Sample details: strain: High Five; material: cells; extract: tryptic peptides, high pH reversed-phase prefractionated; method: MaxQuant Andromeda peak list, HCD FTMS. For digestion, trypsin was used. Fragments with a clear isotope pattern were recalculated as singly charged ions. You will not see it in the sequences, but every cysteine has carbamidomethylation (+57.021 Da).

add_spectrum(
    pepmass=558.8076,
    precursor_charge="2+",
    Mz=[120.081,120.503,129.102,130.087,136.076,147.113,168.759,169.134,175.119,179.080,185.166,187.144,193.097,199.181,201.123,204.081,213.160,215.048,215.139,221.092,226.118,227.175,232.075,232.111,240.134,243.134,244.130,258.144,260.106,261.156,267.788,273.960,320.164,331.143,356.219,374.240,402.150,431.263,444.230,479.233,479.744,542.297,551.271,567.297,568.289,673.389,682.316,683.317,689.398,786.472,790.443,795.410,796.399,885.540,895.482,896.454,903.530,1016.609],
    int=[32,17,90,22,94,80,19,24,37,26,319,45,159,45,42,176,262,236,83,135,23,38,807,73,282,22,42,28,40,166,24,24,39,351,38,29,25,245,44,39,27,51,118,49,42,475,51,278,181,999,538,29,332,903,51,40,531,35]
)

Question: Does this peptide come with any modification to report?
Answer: Modifications to report: none.

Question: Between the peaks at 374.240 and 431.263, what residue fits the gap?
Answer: Peak-to-peak difference 57.023; matches glycine (G), residue mass 57.021.

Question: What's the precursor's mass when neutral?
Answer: The value is 1115.601 Da, the product of (m/z − 1.00728) and 2.

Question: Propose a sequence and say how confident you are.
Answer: ACVLLEGLNK
ID confidence: confident, 99%

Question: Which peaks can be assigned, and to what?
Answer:
- y7, 786.472
- y8, 885.540
- b2, 232.075
- y6, 673.389
- b3, 331.143
- int. VL-CO, 185.166
- int. VL, 213.160
- y4, 431.263
- a2, 204.081
- y2, 261.156
- y1-H2O, 129.102
- int. LE-CO, 215.139
- y1, 147.113
- int. CV-CO, 232.111
- y5-H2O, 542.297
- int. LL-CO, 199.181
- b4, 444.230
- y2-NH3, 244.130
- int. CV, 260.106
- int. LLE, 356.219
- int. LL, 227.175
- y3, 374.240
- y1-NH3, 130.087
- int. LE, 243.134

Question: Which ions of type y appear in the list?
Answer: y1, y2, y3, y4, y6, y7 and y8.